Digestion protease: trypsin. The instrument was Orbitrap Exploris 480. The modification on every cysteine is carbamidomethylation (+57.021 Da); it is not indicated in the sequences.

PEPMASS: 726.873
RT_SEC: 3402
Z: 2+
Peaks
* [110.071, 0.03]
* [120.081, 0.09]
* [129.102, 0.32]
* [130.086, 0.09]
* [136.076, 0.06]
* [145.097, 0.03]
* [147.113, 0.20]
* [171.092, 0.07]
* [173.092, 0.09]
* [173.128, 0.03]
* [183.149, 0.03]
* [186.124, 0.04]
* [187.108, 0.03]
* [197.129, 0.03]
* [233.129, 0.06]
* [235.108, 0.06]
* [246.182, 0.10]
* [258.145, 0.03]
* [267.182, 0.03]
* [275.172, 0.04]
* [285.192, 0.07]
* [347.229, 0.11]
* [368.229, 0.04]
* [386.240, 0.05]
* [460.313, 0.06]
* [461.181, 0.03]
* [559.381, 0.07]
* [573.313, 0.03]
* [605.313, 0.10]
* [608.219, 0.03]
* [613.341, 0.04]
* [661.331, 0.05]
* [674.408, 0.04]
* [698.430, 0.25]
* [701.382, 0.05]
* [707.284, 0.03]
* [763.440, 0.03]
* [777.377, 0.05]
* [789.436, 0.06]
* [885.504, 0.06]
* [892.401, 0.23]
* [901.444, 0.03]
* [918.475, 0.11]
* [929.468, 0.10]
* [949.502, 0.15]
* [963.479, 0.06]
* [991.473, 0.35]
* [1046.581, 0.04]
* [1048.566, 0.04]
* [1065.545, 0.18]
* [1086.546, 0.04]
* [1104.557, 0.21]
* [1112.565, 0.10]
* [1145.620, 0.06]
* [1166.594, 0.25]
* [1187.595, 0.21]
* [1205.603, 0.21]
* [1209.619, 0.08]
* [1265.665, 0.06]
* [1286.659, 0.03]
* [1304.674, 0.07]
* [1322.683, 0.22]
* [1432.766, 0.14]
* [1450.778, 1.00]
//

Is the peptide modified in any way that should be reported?
Yes, this peptide has oxidation on M12.

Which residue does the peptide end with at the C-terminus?
K (lysine).

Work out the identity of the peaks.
[(147.113, "y1"), (246.182, "y2"), (763.440, "y7"), (949.502, "y9"), (1112.565, "y10"), (1209.619, "y11"), (605.313, "y11 2+"), (173.092, "b2"), (129.102, "y1-H2O"), (130.086, "y1-NH3"), (386.240, "y4-CH4SO"), (885.504, "y9-CH4SO"), (1048.566, "y10-CH4SO"), (1145.620, "y11-CH4SO"), (573.313, "y11-CH4SO 2+"), (145.097, "a2"), (136.076, "imm(Y)")]

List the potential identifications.
TAAPYGETVLGM[+15.9949]VK
Confidence: secure